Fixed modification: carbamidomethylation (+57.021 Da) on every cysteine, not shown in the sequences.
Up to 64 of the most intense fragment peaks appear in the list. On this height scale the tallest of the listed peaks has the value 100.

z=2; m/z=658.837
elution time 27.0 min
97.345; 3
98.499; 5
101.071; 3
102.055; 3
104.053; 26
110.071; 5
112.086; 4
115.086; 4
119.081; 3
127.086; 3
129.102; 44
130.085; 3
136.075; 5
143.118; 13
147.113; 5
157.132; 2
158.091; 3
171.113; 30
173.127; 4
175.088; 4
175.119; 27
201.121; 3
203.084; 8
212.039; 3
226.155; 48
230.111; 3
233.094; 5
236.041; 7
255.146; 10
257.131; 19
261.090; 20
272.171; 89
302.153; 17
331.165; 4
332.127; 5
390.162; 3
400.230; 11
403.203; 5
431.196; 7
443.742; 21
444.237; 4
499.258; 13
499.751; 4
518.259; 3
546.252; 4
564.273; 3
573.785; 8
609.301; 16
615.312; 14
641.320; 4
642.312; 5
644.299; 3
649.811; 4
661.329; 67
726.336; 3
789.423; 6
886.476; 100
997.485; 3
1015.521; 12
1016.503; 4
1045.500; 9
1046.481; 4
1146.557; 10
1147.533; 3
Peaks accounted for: y7 (886.476); y2 (272.171); y5 (661.329); internal PK (226.155); b2 (171.113); y1 (175.119); immonium M (104.053); y7(2+) (443.742); internal ME (261.090); b3 (302.153); y10(2+) (609.301); internal PKPYE (615.312); y8-H2O(2+) (499.258); a2 (143.118); y8 (1015.521); y2-NH3 (255.146); y9 (1146.557); b9 (1045.500); y9(2+) (573.785); internal AM (203.084); b4 (431.196); y6 (789.423); internal ME-CO (233.094); immonium Y (136.075); internal AME (332.127); a4 (403.203); y8-NH3(2+) (499.751); y5(2+) (331.165); immonium R-NH3 (112.086); internal AM-CO (175.088); internal PYE (390.162); y1-NH3 (158.091); y5-NH3 (644.299); internal KPYE (518.259); y4 (564.273); immonium E (102.055)
Hits:
1) VAMEPKPYEPR (0.99)
PTMs: none
Molecular formula: C59H93N15O17S
Calculated mass: 1315.6595 Da
Cleavages seen: 9 of 10
Source protein: Xylose isomerase (Moth_2026, Q2RGW7)
Precursor neutral mass: 1315.659 Da
Order not fixed by the main ion series: Y8-E9

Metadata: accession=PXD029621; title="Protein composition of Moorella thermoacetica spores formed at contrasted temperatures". The material is from Moorella thermoacetica ATCC 39073. Recorded for this sample: strain: ATCC 39073; material: spores; treatment: sporulation at 55 °C; medium: meat liver agar; extract: total spore protein extract. Cleavage enzyme: trypsin. The measurements used Exactive Plus as the mass spectrometer and HCD for fragmentation.